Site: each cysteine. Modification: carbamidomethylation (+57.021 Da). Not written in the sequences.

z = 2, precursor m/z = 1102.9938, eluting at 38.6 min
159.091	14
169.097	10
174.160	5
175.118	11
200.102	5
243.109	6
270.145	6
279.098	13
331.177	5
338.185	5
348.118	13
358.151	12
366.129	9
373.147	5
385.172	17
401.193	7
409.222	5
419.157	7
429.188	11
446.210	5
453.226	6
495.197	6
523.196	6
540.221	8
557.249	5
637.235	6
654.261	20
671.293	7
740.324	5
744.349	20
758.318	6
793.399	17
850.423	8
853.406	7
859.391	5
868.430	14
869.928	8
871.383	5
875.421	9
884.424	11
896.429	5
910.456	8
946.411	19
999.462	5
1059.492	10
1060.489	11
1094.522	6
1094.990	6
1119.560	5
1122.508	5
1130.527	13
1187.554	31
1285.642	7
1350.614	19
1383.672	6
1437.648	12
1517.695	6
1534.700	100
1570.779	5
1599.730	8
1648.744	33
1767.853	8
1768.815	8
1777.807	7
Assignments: 175.118 is y1 | 453.226 is y3 | 744.349 is y5 | 946.411 is y7 | 1059.492 is y8 | 1130.527 is y9 | 1187.554 is y10 | 1350.614 is y11 | 1437.648 is y12 | 1534.700 is y13 | 1648.744 is y14 | 358.151 is b3 | 429.188 is b4 | 557.249 is b5 | 671.293 is b6 | 540.221 is b5-NH3 | 654.261 is b6-NH3 | 401.193 is a4 | 200.102 is int. AQ | 243.109 is int. QN | 279.098 is int. DY | 348.118 is int. SDY-H2O | 366.129 is int. SDY | 159.091 is imm(W) | 1060.489 is y8 iso1
Proposed peptides:
1) WGNAQNPSYGALSDYQFMR | 0.99
Mods: none
Theoretical neutral mass: 2203.9745 Da
Explained intensity: 60%
Observed mass: 2203.973 Da

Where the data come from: Sampled organism(s): Nicotiana benthamiana. The sample: material: leaf; treatment: biotin labelling; time: 2 h; extract: streptavidin enrichment of biotinylated proteins. Digest: trypsin. Spectra from Q Exactive, fragmentation method HCD.